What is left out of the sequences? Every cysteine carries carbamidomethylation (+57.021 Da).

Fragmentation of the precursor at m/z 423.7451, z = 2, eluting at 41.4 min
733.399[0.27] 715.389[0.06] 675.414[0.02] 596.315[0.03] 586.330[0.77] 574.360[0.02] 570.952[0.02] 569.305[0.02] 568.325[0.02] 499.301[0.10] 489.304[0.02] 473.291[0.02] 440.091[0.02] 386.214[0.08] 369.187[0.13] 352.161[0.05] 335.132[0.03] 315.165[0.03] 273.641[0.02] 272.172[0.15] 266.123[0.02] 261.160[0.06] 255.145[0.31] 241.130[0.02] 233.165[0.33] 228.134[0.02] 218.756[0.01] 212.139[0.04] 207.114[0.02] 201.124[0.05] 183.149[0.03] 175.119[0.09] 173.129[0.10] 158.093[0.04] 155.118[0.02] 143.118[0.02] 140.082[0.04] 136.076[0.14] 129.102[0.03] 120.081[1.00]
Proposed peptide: LFSINPR
Chance of being right: 99%
Mods: none | Chemical formula: C39H63N11O10 | Calculated mass: 845.4759 Da | Bonds covered: 6 of 6 | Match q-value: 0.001 | From protein: X8 domain-containing protein (PROFUN_12155, A0A2P6N8B9) | Order taken from the database: none
What each peak is:
ion	m/z
F immonium	120.081
y5	586.330
a2	233.165
y2-NH3	255.145
y6	733.399
y2	272.172
y3-NH3	369.187
internal SI-CO	173.129
y4	499.301
y1	175.119
y3	386.214
y6-H2O	715.389
b2	261.160
internal SI	201.124
y1-NH3	158.093
internal SIN	315.165
internal IN	228.134
y5-NH3	569.305
y5-H2O	568.325

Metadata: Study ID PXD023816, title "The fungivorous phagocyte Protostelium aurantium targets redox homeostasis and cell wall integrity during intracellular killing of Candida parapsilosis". The study's record names Lodderomyces parapsilosis and Planoprotostelium fungivorum. The sample: material: amoeba trophozoite cytoplasmic granules; medium: 2 mM phosphate buffer with Candida parapsilosis as food; extract: 2% acetic acid extract of membrane pellet, 10 kDa concentrated. Digested with trypsin. The instrument was Q Exactive HF.